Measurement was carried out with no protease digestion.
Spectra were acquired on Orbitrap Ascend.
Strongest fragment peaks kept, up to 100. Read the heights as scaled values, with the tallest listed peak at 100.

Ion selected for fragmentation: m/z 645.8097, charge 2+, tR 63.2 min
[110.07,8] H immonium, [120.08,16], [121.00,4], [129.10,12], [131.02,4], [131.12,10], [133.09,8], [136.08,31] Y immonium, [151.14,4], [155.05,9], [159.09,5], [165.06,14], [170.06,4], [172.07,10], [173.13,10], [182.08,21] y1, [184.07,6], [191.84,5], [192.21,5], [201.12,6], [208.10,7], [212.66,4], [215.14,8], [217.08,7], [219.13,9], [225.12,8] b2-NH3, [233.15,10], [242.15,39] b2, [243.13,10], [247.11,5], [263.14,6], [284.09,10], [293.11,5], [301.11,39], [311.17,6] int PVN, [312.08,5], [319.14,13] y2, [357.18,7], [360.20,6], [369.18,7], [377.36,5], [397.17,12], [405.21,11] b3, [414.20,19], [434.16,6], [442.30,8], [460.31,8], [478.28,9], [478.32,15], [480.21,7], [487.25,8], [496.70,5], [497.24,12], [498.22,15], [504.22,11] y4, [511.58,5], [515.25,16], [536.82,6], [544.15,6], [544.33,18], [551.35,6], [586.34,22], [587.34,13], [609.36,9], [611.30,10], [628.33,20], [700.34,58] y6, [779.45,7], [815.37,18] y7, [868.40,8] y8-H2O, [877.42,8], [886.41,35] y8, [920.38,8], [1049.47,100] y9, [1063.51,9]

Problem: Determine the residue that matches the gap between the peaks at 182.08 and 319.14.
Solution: It works out to 137.06, which fits histidine (H) (residue mass 137.06).

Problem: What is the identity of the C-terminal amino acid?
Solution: That is tyrosine (Y).

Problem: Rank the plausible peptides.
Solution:
#1 LQYADPVNAHY - 0.99

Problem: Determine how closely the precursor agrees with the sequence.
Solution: The expected m/z is 645.8093, making the error +0.6 ppm.